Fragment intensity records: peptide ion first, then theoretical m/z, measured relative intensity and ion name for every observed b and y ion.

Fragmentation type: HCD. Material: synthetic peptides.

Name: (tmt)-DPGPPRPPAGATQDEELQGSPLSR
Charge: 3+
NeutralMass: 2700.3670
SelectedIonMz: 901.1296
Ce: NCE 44
mz_values: [345.197,499.271,175.119,472.288,1115.569,616.341,857.484,262.151,744.400,442.250,793.910,559.320,596.324,986.527,1171.642,280.164,621.843,1230.596,1587.761,1179.096,1586.812,586.325,736.396,922.952,1459.702,1755.851,1852.904,375.235,425.243,557.814,672.367,878.429,926.955,1358.655,1530.740]
intensity_values: [100,42,28,17,11,10,10,9,7,6,6,5,5,5,5,4,4,4,4,3,3,2,2,2,2,2,2,1,1,1,1,1,1,1,1]
label: ["b1","b3","y1","y4","y10","y6","y8","y2","y7","b2","b14^2","y5","b4","y9","b10","y5^2","b11^2","y11","y15","y23^2","b14","b10^2","b13^2","b16^2","y13","y17","y18","y3","b6^2","b9^2","b12^2","y17^2","y18^2","y12","y14"]

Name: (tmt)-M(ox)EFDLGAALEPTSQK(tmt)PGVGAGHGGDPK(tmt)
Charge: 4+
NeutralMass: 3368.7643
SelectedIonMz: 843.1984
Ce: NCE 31
mz_values: [1024.568,683.381,473.328,1080.523,966.488,702.398,1089.089,639.344,1009.486,1322.650,420.232,726.395,764.090,768.344,839.457,938.449,1047.053,817.973,881.428,890.132,925.518,976.042,1145.631,1193.607,1277.680,506.248,645.377,787.769,811.448,909.139,1266.164]
intensity_values: [100,72,62,28,21,17,17,14,14,14,10,10,10,10,10,10,10,7,7,7,7,7,7,7,7,3,3,3,3,3,3]
label: ["y17^2","y17^3","y2","b8","b25^3","y5","y18^2","y12^2","b7","b10","y6^2","y18^3","y19^3","b4","y6","b6","b15^2","y13^2","b5","b22^3","y15^2","y16^2","y19^2","b9","y12","b2","y4","y20^3","y21^3","b23^3","b21^2"]

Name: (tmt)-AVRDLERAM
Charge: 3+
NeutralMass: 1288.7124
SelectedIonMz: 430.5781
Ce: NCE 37
mz_values: [301.207,457.269,336.206,400.276,506.239,619.323,734.350,150.058,377.197,278.692,392.748,221.095,495.263,913.530]
intensity_values: [100,48,43,40,40,39,29,26,19,11,11,8,8,8]
label: ["b1","b6^2","b4^2","b2","y4","y5","y6","y1","y3","b3^2","b5^2","y2","y8^2","b6"]

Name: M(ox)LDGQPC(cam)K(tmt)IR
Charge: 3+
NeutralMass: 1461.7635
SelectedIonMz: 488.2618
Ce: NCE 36
mz_values: [544.316,601.829,451.776,175.119,658.371,902.544,515.805,261.127,403.249,288.203,644.833,323.234,376.154]
intensity_values: [100,91,84,45,25,16,9,6,6,4,3,2,2]
label: ["y7^2","y8^2","y5^2","y1","y9^2","y5","y6^2","b2","y4^2","y2","b9^2","y3^2","b3"]

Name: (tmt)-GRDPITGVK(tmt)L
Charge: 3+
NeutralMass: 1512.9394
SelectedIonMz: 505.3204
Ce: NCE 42
mz_values: [279.664,489.360,746.497,222.150,645.450,558.320,463.766,588.428,956.634,443.293,513.301,287.192,328.190,926.526,384.732,1025.594,132.102,859.581,435.256,768.457]
intensity_values: [100,39,31,26,25,14,10,9,9,6,6,5,5,5,4,4,3,3,2,2]
label: ["b3^2","y2","y5","b2^2","y4","b3","b7^2","y3","y7","b2","b8^2","b1","b4^2","b7","b5^2","b8","y1","y6","b6^2","b5"]

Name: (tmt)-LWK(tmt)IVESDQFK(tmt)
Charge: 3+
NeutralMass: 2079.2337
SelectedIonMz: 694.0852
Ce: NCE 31
mz_values: [715.426,549.876,614.397,651.403,853.462,500.341,982.504,869.501,523.344,376.276,343.254,443.799,1081.573,779.456,657.913,776.461,852.990,766.430,1194.657,529.334]
intensity_values: [100,69,69,57,53,48,45,44,26,25,24,23,23,21,18,16,14,13,13,7]
label: ["b8^2","b5^2","b6^2","y3","y5","b4^2","y6","y10^2","y2","y1","b1","b3^2","y7","b9^2","b7^2","y9^2","b10^2","y4","y8","b2"]

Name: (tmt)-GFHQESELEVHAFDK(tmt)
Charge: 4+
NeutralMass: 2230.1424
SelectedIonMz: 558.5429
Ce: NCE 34
mz_values: [643.814,638.371,709.408,522.751,350.192,571.319,376.276,423.737,414.714,434.260,491.303,579.293,508.254,554.284,286.163,473.271,693.349,702.372,458.230,846.467,531.933,766.893,594.335,537.793,287.192,658.856,828.420,945.536,1044.495,319.689,619.299,830.923,1074.578,1286.621,580.956,599.970,761.878]
intensity_values: [100,93,84,78,77,76,66,65,60,57,54,48,41,36,29,27,25,23,20,19,16,15,14,9,6,6,4,4,3,2,2,2,2,2,1,1,1]
label: ["b9^2","y3","y4","b7^2","b4^2","b3","y1","y5^2","b5^2","b2","y2","b8^2","b11^3","y12^3","b3^2","y6^2","b10^2","y10^2","b6^2","y5","b12^3","y11^2","y8^2","y7^2","b1","y9^2","b5","y6","b7","y3^2","b14^3","y12^2","y7","b9","b13^3","y13^3","b11^2"]

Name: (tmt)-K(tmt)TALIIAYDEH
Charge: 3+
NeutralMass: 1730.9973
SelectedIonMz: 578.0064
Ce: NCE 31
mz_values: [156.077,724.450,493.344,585.405,549.886,436.802,285.119,788.971,380.260,400.146,666.936,344.742,563.210,294.218,634.247,985.681,747.331,872.597,587.428,1098.765,1169.802]
intensity_values: [100,56,54,54,53,29,28,21,12,7,6,4,4,3,3,3,2,2,1,1,1]
label: ["y1","b9^2","b5^2","b7^2","b6^2","b4^2","y2","b10^2","b3^2","y3","b8^2","b2^2","y4","b1^2","y5","b5","y6","b4","b1","b6","b7"]

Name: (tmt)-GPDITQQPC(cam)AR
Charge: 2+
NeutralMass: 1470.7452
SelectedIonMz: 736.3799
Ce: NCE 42
mz_values: [499.271,175.119,287.192,503.239,973.488,612.355,713.403,246.156,841.462,969.520,860.404,631.298,759.357,1185.568,384.244,406.187,1088.515,1226.604]
intensity_values: [100,50,43,30,29,26,15,14,14,10,9,7,6,5,3,3,2,1]
label: ["b3","y1","b1","y4","y8","b4","b5","y2","b6","b7","y7","y5","y6","y10","b2","y3","y9","b9"]

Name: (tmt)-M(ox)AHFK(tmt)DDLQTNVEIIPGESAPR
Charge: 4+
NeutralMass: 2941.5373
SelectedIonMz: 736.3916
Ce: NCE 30
mz_values: [713.358,668.680,357.182,1002.517,592.643,625.666,1059.059,616.305,826.442,939.526,888.461,1068.568,706.375,780.916,430.241,520.946,660.345,937.995,554.629,831.440,1115.601,413.725,559.283,716.887,272.172,440.565,602.831,1167.637,343.209,478.260,545.318,832.441]
intensity_values: [100,49,35,33,27,22,15,13,13,11,10,9,7,7,6,6,6,6,4,4,4,3,3,3,2,2,2,2,1,1,1,1]
label: ["y7","b13^3","y7^2","b13^2","b11^3","b12^3","b14^2","y6","y8","y9","b11^2","y10","b14^3","b9^2","y4","b9^3","b7^2","b12^2","b10^3","b10^2","b15^2","y8^2","y5","b8^2","y2","b7^3","b6^2","y11","y3","b8^3","b5^2","y20^3"]

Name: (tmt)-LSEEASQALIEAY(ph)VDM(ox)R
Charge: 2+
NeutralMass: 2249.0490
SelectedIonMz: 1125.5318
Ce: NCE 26
mz_values: [322.154,1271.704,343.254,1928.909,1158.620,1045.536,979.359,850.316,688.371,1092.443,1400.747,759.409,974.499,846.441,559.329,175.119,430.286,437.181,779.279,1205.527,1276.564,1562.692,1471.784]
intensity_values: [100,40,35,34,32,29,25,23,22,18,18,17,17,15,14,12,12,11,11,11,11,9,7]
label: ["y2","b10","b1","b15","b9","b8","y7","y6","b4","y8","b11","b5","b7","b6","b3","y1","b2","y3","y5","y9","y10","y13","b12"]